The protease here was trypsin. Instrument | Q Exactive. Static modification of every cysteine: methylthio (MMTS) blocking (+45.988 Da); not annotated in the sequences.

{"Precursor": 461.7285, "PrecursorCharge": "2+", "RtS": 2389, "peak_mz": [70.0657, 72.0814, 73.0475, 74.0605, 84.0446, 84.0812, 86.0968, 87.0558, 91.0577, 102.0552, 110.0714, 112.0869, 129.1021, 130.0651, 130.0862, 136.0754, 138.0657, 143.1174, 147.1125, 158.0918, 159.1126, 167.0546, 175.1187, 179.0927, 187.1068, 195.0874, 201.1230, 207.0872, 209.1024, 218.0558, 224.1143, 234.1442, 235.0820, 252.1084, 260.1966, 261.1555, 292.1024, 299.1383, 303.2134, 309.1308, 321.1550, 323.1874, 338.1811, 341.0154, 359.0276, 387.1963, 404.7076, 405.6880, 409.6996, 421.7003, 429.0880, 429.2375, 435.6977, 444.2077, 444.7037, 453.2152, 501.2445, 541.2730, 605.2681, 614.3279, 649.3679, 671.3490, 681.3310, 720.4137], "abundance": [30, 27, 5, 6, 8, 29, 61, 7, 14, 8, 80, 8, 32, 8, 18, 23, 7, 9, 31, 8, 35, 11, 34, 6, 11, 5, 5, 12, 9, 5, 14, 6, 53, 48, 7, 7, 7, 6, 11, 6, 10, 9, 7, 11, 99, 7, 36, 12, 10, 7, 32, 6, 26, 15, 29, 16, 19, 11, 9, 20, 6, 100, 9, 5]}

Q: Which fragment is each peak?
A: imm L/I 86.0968; a1 87.0558; imm H 110.0714; imm R-17 112.0869; imm Y 136.0754; y1-17 158.0918; y1 175.1187; int HG 195.0874; a2 224.1143; b2-17 235.0820; b2 252.1084; b3-17 292.1024; b3 309.1308; y2-17 321.1550; y2 338.1811; y6^2+ 404.7076; precursor-17^2+ 453.2152; y3 501.2445; y4 614.3279; y5 671.3490

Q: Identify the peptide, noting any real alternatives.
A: NHGLYYR
Conf.: high, 99%
Runners-up: nothing close